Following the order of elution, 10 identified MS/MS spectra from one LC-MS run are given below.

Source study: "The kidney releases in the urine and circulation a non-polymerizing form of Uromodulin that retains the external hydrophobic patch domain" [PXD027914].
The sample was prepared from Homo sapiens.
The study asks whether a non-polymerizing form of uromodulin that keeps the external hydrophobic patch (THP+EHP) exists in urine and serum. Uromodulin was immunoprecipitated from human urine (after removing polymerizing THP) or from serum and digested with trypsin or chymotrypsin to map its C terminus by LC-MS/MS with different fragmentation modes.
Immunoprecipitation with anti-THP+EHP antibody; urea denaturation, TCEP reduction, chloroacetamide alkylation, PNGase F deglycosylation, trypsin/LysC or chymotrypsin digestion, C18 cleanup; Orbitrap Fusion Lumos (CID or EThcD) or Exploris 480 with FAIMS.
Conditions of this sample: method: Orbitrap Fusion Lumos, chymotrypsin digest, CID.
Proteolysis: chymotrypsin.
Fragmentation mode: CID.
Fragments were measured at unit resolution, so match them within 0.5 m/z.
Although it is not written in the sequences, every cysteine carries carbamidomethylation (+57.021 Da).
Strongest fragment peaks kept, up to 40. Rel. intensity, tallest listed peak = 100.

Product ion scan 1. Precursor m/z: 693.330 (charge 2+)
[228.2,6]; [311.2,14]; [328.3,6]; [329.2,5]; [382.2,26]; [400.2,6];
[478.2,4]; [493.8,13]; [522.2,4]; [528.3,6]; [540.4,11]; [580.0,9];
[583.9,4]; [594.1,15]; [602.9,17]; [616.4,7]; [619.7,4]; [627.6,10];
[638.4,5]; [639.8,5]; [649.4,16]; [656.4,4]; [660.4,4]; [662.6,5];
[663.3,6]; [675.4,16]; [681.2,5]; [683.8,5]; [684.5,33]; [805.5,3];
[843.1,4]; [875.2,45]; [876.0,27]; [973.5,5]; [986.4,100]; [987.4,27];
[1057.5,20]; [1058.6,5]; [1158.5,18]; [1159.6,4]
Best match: NLTAPPECHLAY
Match confidence: 0.99
Other contenders: none close
PTMs: only the fixed ones
Explained peaks: 228.2 (b(2)), 311.2 (b(3)-H2O), 329.2 (b(3)), 382.2 (b(4)-H2O), 400.2 (b(4)), 493.8 (y(8)(2+)), 580.0 (y(10)(2+)), 602.9 (b(11)(2+)), 627.6 (y(11)-H2O(2+)), 663.3 (y(5)), 684.5 (parent-H2O(2+)), 986.4 (y(8)), 987.4 (y(8)+i), 1057.5 (y(9)), 1058.6 (y(9)+i), 1158.5 (y(10)), 1159.6 (y(10)+i)

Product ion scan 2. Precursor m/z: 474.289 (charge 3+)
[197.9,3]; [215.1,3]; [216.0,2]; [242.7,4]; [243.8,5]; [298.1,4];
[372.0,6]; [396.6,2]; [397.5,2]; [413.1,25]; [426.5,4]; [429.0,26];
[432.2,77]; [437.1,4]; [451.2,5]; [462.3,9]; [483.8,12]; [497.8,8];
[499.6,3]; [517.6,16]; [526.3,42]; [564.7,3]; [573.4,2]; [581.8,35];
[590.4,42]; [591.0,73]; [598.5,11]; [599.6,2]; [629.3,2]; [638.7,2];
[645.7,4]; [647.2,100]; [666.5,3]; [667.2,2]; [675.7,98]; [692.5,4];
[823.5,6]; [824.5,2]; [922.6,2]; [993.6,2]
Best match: AGLEQVPKGLPAKL
Match confidence: 0.99
Other contenders: none close
PTMs: none
Explained peaks: 497.8 (b(10)(2+)), 517.6 (y(10)-NH3(2+)), 526.3 (y(10)(2+)), 581.8 (b(12)(2+)), 590.4 (y(11)(2+)), 598.5 (y(6) or b(6)), 645.7 (b(13)(2+)), 647.2 (y(12)(2+)), 666.5 (y(13)-H2O(2+)), 675.7 (y(13)(2+)), 922.6 (y(9)), 993.6 (b(10))

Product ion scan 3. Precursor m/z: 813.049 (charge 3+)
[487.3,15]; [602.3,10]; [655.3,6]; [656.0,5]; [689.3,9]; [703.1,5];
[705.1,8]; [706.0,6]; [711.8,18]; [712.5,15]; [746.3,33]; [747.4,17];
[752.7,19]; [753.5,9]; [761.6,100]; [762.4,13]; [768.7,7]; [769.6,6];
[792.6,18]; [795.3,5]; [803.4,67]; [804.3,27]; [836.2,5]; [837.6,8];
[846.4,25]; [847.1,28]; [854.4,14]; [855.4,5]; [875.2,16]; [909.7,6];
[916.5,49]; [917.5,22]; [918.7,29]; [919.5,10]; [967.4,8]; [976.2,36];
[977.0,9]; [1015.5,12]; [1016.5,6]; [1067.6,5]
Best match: LNRDPEEPDGGELVLGGSDPAHY
Match confidence: 0.90
Other contenders: none close
PTMs: none
Explained peaks: 487.3 (y(4)), 602.3 (y(5)), 655.3 (b(12)(2+)), 689.3 (y(6)), 711.8 (b(13)(2+)), 746.3 (y(7)), 747.4 (y(7)+i), 761.6 (b(14)(2+)), 792.6 (y(16)(2+)), 803.4 (y(8)), 804.3 (y(8)+i), 846.4 (b(16)(2+)), 854.4 (b(7)), 855.4 (b(7)+i), 875.2 (b(17)(2+)), 916.5 (y(9)), 917.5 (y(9)+i), 918.7 (b(18)(2+)), 976.2 (b(19)(2+)), 1015.5 (y(10)), 1016.5 (y(10)+i)

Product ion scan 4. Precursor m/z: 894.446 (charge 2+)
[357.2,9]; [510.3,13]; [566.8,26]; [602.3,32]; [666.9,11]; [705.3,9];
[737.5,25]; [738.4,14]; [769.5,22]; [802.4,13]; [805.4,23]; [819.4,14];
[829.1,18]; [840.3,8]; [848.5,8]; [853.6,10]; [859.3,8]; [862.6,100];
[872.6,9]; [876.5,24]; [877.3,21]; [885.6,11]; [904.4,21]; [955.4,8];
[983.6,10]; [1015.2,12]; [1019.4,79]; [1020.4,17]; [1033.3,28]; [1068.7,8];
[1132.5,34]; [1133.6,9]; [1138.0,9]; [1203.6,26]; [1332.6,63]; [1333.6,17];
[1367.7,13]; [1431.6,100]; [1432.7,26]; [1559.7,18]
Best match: (ac)-SREM(ox)QDVDLAEVKPL
Match confidence: 0.99
Other contenders: none close
PTMs: acetylation on the N-terminus and oxidation on M4
Explained peaks: 357.2 (y(3)), 510.3 (b(8)(2+)), 566.8 (b(9)(2+)), 602.3 (b(10)(2+)), 666.9 (b(11)(2+)), 769.5 (y(7)), 805.4 (b(6)), 829.1 (b(14)(2+)), 885.6 (parent-H2O(2+)), 904.4 (b(7)), 983.6 (y(9)), 1019.4 (b(8)), 1020.4 (b(8)+i), 1132.5 (b(9)), 1133.6 (b(9)+i), 1203.6 (b(10)), 1332.6 (b(11)), 1333.6 (b(11)+i), 1431.6 (b(12)), 1432.7 (b(12)+i), 1559.7 (b(13))

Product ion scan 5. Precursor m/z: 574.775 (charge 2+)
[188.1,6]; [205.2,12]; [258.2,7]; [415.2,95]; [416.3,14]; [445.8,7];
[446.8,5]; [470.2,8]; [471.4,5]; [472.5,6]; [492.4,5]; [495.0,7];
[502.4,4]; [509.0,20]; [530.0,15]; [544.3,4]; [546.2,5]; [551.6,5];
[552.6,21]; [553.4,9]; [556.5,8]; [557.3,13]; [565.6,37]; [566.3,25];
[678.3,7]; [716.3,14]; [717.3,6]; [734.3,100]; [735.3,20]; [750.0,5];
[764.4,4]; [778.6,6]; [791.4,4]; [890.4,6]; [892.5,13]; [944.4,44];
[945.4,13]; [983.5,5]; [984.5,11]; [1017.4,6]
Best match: QGVGSSSMPLW
Match confidence: 0.90
Other contenders: none close
PTMs: none
Explained peaks: 188.1 (y(1)-NH3), 205.2 (y(1)), 415.2 (y(3)), 416.3 (y(3)+i), 546.2 (y(4)), 565.6 (parent-H2O(2+)), 716.3 (b(8)-H2O), 734.3 (b(8)), 735.3 (b(8)+i), 944.4 (b(10)), 945.4 (b(10)+i)

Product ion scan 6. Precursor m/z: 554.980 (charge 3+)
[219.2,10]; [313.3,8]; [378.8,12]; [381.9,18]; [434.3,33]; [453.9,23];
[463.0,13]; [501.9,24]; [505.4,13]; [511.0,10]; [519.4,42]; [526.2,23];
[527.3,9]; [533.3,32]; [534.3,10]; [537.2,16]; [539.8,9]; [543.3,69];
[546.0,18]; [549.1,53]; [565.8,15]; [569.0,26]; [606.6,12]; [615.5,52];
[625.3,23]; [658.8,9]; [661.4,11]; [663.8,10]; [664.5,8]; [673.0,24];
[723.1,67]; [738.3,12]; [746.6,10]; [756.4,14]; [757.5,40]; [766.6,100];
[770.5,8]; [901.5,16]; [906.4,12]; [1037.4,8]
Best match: GNFPKLIMTQVSKSL
Match confidence: 0.99
Other contenders: none close
PTMs: none
Explained peaks: 219.2 (y(2)), 381.9 (y(7)(2+)), 434.3 (y(4)), 501.9 (b(9)(2+)), 526.2 (b(5)-H2O), 533.3 (y(5)), 534.3 (y(5)+i), 549.1 (parent-H2O(3+)), 565.8 (b(10)(2+)), 606.6 (b(11)-H2O(2+)), 615.5 (b(11)(2+)), 658.8 (b(12)(2+)), 661.4 (y(6)), 673.0 (y(12)(2+)), 723.1 (b(13)(2+)), 746.6 (y(13)(2+)), 757.5 (b(14)-H2O(2+)), 766.6 (b(14)(2+)), 770.5 (b(7)), 901.5 (b(8))

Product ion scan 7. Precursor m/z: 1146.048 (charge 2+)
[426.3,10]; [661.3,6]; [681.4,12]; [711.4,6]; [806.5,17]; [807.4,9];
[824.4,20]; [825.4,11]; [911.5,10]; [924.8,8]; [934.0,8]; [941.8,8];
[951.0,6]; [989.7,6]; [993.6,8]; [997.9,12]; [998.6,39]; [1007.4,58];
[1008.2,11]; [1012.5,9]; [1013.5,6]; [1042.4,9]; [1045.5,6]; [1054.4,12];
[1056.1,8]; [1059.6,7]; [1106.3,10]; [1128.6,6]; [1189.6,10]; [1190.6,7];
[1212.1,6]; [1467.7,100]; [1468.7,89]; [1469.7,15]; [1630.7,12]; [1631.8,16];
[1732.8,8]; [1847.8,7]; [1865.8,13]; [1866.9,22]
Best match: AIFLDTYPNDETTERVFPY
Match confidence: 0.90
Other contenders: none close
PTMs: none
Explained peaks: 426.3 (y(3)), 661.3 (b(6)), 681.4 (y(5)), 806.5 (b(7)-H2O), 807.4 (b(7)-H2O+i), 824.4 (b(7)), 825.4 (b(7)+i), 911.5 (y(7)), 1007.4 (b(17)(2+)), 1012.5 (y(8)), 1013.5 (y(8)+i), 1054.4 (y(17)(2+)), 1467.7 (y(12)), 1468.7 (y(12)+i), 1630.7 (y(13)), 1847.8 (b(16)-H2O), 1865.8 (b(16))

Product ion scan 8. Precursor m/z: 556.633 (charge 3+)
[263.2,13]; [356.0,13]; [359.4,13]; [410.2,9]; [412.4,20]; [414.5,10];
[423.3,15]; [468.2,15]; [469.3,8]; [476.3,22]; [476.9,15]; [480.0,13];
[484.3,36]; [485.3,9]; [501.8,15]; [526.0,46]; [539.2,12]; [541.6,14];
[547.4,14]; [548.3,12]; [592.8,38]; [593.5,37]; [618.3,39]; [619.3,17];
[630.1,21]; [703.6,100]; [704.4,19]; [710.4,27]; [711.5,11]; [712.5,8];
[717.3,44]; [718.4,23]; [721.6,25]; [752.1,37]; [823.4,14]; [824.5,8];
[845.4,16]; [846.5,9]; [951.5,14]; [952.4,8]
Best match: LLEQPEIQVAHFPF
Match confidence: 0.99
Other contenders: none close
PTMs: none
Explained peaks: 263.2 (y(2)), 359.4 (y(6)(2+)), 410.2 (y(3)), 412.4 (b(7)(2+)), 423.3 (y(7)(2+)), 476.3 (b(8)(2+)), 480.0 (y(8)(2+)), 484.3 (b(4)), 485.3 (b(4)+i), 526.0 (b(9)(2+)), 547.4 (y(4)), 592.8 (y(10)(2+)), 618.3 (y(5)), 619.3 (y(5)+i), 630.1 (b(11)(2+)), 703.6 (b(12)(2+)), 710.4 (b(6)), 711.5 (b(6)+i), 717.3 (y(6)), 718.4 (y(6)+i), 721.6 (y(12)(2+)), 752.1 (b(13)(2+)), 823.4 (b(7)), 824.5 (b(7)+i), 845.4 (y(7)), 846.5 (y(7)+i), 951.5 (b(8)), 952.4 (b(8)+i)

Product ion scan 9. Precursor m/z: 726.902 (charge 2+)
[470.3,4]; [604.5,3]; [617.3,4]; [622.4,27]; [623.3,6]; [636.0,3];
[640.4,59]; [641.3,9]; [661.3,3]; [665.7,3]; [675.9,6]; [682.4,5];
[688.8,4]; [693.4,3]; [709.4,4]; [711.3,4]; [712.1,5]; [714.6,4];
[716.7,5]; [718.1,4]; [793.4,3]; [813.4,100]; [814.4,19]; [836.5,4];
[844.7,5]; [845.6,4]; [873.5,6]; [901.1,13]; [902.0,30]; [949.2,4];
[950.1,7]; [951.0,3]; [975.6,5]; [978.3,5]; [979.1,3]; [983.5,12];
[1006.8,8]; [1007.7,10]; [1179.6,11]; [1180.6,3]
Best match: SSVPVGLPVDLQEL
Match confidence: 0.90
Other contenders: none close
PTMs: none
Explained peaks: 470.3 (b(5)), 617.3 (y(5)), 622.4 (b(7)-H2O), 623.3 (b(7)-H2O+i), 640.4 (b(7)), 641.3 (b(7)+i), 709.4 (a(8)), 718.1 (parent-H2O(2+)), 813.4 (y(7)), 814.4 (y(7)+i), 836.5 (b(9)), 983.5 (y(9)), 1179.6 (y(11)), 1180.6 (y(11)+i)

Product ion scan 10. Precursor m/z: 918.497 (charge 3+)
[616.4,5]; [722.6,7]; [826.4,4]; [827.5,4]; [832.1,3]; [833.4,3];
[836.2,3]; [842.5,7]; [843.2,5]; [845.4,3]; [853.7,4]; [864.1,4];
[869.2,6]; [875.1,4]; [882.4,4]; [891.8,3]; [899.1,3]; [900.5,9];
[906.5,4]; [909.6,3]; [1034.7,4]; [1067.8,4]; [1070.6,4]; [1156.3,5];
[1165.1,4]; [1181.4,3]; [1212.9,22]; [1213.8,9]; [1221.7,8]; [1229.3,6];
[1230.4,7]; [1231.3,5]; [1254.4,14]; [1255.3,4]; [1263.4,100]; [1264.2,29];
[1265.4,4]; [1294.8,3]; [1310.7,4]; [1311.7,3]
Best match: EIRLAQDPFPLYPGEVLEKDITPL
Match confidence: 0.90
Other contenders: none close
PTMs: none
Explained peaks: 826.4 (b(7)), 1070.6 (b(9)), 1212.9 (b(21)(2+)), 1254.4 (b(22)-H2O(2+)), 1263.4 (b(22)(2+)), 1310.7 (y(12))